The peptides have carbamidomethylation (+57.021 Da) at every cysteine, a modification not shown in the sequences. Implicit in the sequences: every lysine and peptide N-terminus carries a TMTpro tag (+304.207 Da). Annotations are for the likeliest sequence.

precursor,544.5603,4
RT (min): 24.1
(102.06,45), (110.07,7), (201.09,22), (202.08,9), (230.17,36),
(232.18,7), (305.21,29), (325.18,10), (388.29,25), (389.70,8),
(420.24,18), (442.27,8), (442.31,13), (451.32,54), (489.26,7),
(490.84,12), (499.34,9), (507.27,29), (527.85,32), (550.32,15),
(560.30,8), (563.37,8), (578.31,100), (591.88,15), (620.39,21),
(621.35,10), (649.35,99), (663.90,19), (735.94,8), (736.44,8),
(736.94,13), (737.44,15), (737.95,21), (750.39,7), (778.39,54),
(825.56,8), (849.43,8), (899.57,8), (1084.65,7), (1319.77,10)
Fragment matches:
| m/z | ion |
|---|---|
| 451.32 | y1 +K |
| 442.31 | y2^2 +K |
| 499.34 | y3^2 +N |
| 527.85 | y4^2 +G |
| 563.37 | y5^2 +A |
| 591.88 | y6^2 +G |
| 620.39 | y7^2 +G |
| 663.90 | y8^2 +S |
| 420.24 | b1 +D |
| 507.27 | b2 +S |
| 578.31 | b3 +A |
| 649.35 | b4 +A |
| 778.39 | b5 +E |
| 849.43 | b6 +A |
| 489.26 | b2-18 |
| 560.30 | b3-18 |
| 550.32 | a3 |
| 621.35 | a4 |
| 201.09 | AE internal |
| 202.08 | SGG internal |
| 102.06 | imm(E) |
| 305.21 | tag ion |
Leading candidate: DSAAEASGGAGNKK (0.99)
Modified residues: only the fixed ones
Monoisotopic mass: 2174.2113 Da
Mass error: +0.4 ppm
Share of listed intensity explained: 74%
Bonds covered: 13 of 13
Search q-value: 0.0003
Observed mass: 2174.212 Da
Order not fixed by the main ion series: none

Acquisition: This one is from Arabidopsis thaliana. Sample conditions: material: seedlings; medium: MS solid medium. Enzyme: trypsin. Instrument = Q Exactive HF; fragmentation = HCD.